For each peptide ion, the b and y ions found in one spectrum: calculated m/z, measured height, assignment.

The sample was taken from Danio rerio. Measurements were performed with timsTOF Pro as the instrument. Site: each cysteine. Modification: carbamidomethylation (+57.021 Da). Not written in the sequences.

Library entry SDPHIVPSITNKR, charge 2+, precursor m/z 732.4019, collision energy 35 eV
300.12 | 22 (b3)
417.26 | 4 (y3)
437.18 | 63 (b4)
518.30 | 10 (y4)
550.26 | 53 (b5)
631.39 | 25 (y5)
649.33 | 40 (b6)
718.42 | 22 (y6)
815.47 | 100 (y7)
914.54 | 50 (y8)
1027.63 | 19 (y9)
1164.68 | 9 (y10)

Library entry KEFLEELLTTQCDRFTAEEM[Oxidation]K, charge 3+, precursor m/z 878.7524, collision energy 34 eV
258.14 | 53 (b2)
294.15 | 43 (y2)
405.21 | 45 (b3)
423.19 | 78 (y3)
514.25 | 72 (y8(2+))
518.30 | 65 (b4)
552.30 | 28 (b9(2+))
623.27 | 27 (y5)
647.34 | 78 (b5)
715.81 | 61 (y11(2+))
724.32 | 43 (y6)
766.33 | 57 (y12(2+))
776.38 | 58 (b6)
816.85 | 100 (y13(2+))
873.40 | 55 (y14(2+))
882.44 | 27 (b14(2+))
889.47 | 14 (b7)
994.46 | 72 (y16(2+))
1058.98 | 61 (y17(2+))
1106.53 | 38 (b18(2+))
1115.52 | 68 (y18(2+))
1171.05 | 69 (b19(2+))
1189.06 | 41 (y19(2+))
1253.58 | 39 (y20(2+))

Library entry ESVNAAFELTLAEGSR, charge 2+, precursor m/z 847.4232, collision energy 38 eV
319.17 | 62 (y3)
430.19 | 29 (b4)
448.22 | 67 (y4)
501.23 | 80 (b5)
519.25 | 79 (y5)
572.27 | 100 (b6)
632.34 | 39 (y6)
733.38 | 32 (y7)
846.47 | 42 (y8)
848.38 | 41 (b8)
975.51 | 47 (y9)
1062.51 | 24 (b10)
1122.58 | 13 (y10)
1175.59 | 29 (b11)
1193.62 | 54 (y11)
1246.63 | 13 (b12)
1264.65 | 39 (y12)

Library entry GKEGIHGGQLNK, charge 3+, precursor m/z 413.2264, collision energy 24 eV
261.16 | 16 (y2)
311.67 | 33 (b6(2+))
372.19 | 43 (b4)
374.24 | 51 (y3)
377.20 | 81 (y7(2+))
432.72 | 40 (b9(2+))
433.75 | 36 (y8(2+))
462.26 | 35 (y9(2+))
485.27 | 26 (b5)
489.26 | 29 (b10(2+))
502.30 | 18 (y4)
526.78 | 100 (y10(2+))
559.32 | 13 (y5)
616.34 | 28 (y6)
622.33 | 11 (b6)
679.35 | 19 (b7)
736.37 | 6 (b8)
753.40 | 51 (y7)
864.43 | 9 (b9)
866.48 | 42 (y8)
977.52 | 26 (b10)

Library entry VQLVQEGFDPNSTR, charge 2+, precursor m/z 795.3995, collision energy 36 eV
228.13 | 19 (b2)
276.17 | 15 (y2)
341.22 | 51 (b3)
363.20 | 18 (y3)
440.29 | 35 (b4)
477.24 | 11 (y4)
568.35 | 15 (b5)
574.29 | 100 (y5)
689.32 | 29 (y6)
697.39 | 32 (b6)
754.41 | 7 (b7)
836.39 | 18 (y7)
893.41 | 25 (y8)
901.48 | 4 (b8)
1016.50 | 15 (b9)
1022.45 | 17 (y9)
1113.56 | 7 (b10)
1150.51 | 17 (y10)
1249.58 | 15 (y11)
1362.66 | 16 (y12)

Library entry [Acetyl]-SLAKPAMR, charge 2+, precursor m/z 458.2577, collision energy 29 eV
243.13 | 4 (b2)
314.17 | 4 (b3)
377.20 | 16 (y3)
474.25 | 100 (y4)
539.32 | 5 (b5)
602.34 | 20 (y5)
673.38 | 41 (y6)
786.47 | 2 (y7)

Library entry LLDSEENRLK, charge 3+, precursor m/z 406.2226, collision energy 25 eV
330.20 | 68 (y5(2+))
342.20 | 29 (b3)
416.30 | 100 (y3)
438.23 | 79 (y7(2+))
495.75 | 54 (y8(2+))
530.34 | 63 (y4)
552.29 | 65 (y9(2+))
659.38 | 29 (y5)
788.43 | 32 (y6)
875.46 | 79 (y7)
990.49 | 50 (y8)

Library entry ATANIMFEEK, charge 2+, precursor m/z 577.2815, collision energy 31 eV
276.16 | 42 (y2)
358.17 | 18 (b4)
405.20 | 48 (y3)
471.26 | 22 (b5)
552.27 | 37 (y4)
602.30 | 7 (b6)
683.31 | 50 (y5)
796.39 | 55 (y6)
910.43 | 18 (y7)
981.47 | 100 (y8)

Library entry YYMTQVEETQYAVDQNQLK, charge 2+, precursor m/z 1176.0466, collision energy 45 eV
260.20 | 33 (y2)
327.13 | 14 (b2)
388.26 | 24 (y3)
458.17 | 8 (b3)
502.30 | 57 (y4)
559.22 | 26 (b4)
630.36 | 26 (y5)
687.28 | 33 (b5)
745.38 | 100 (y6)
786.35 | 21 (b6)
844.45 | 33 (y7)
915.39 | 21 (b7)
915.49 | 30 (y8)
1044.43 | 34 (b8)
1078.55 | 24 (y9)
1145.48 | 36 (b9)
1206.61 | 13 (y10)
1273.54 | 29 (b10)
1307.66 | 6 (y11)
1507.64 | 7 (b12)
1565.74 | 6 (y13)
1606.71 | 17 (b13)

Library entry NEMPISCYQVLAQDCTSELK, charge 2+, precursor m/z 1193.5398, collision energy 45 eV
244.09 | 66 (b2)
260.20 | 40 (y2)
375.13 | 86 (b3)
389.24 | 97 (y3)
472.19 | 54 (b4)
476.27 | 28 (y4)
577.32 | 33 (y5)
585.27 | 72 (b5)
672.30 | 25 (b6)
737.35 | 67 (y6)
832.33 | 85 (b7)
852.38 | 100 (y7)
980.44 | 51 (y8)
995.40 | 63 (b8)
1051.47 | 51 (y9)
1123.45 | 7 (b9)
1164.56 | 25 (y10)
1222.52 | 14 (b10)
1263.62 | 8 (y11)
1335.61 | 9 (b11)
1391.68 | 7 (y12)
1406.64 | 20 (b12)
1649.73 | 7 (b14)